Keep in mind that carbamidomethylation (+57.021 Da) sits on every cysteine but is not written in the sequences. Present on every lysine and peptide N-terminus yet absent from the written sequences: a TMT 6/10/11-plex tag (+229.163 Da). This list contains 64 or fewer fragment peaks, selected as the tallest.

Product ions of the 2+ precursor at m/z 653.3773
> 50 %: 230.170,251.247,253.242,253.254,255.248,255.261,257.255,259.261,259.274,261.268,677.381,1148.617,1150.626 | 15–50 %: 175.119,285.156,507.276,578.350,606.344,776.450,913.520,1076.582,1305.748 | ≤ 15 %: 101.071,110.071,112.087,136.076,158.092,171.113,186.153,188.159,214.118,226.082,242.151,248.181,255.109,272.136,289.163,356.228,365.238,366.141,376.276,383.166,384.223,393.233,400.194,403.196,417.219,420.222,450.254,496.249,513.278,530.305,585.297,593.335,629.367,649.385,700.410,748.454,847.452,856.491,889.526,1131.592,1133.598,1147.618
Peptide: YGGVAVLQNR [firm]
Chemical formula: C55[13C]4H97N16[15N]O16
Calculated mass: 1304.7404 Da
Intensity explained: 39%
Bonds covered: 9 of 9
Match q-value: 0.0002
Protein: Programmed cell death 8 (Apoptosis-inducing factor) (MGAL_10B028002, A0A8B6HPJ4)
Residues: 236-245
Species: Mytilus galloprovincialis
Observed mass: 1304.740 Da
Interpreted peaks:
  101.071 immonium Q
  112.087 immonium R-NH3
  136.076 immonium Y
  158.092 y1-NH3
  175.119 y1
  214.118 internal GGV
  230.170 whole tag
  272.136 y2-NH3
  285.156 internal GGVA
  289.163 y2
  365.238 a1
  393.233 b1
  400.194 y3-NH3
  417.219 y3
  450.254 b2
  507.276 b3
  513.278 y4-NH3
  530.305 y4
  578.350 a4
  606.344 b4
  629.367 y5
  649.385 a5
  677.381 b5
  700.410 y6
  748.454 a6
  776.450 b6
  856.491 y8
  889.526 b7
  913.520 y9
  1305.748 prec

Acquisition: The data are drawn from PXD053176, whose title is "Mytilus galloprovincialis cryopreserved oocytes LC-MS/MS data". The origin of the sample is Mytilus galloprovincialis. Recorded for this sample: material: oocytes; multiplexed conditions: seawater control, DMSO 1.5 M, ethylene glycol 1.5 M, each cryoprotectant with flash freezing or monitored slow freezing; fraction: 5. Peptides were generated by digestion with trypsin. Data were collected on LTQ Orbitrap Elite.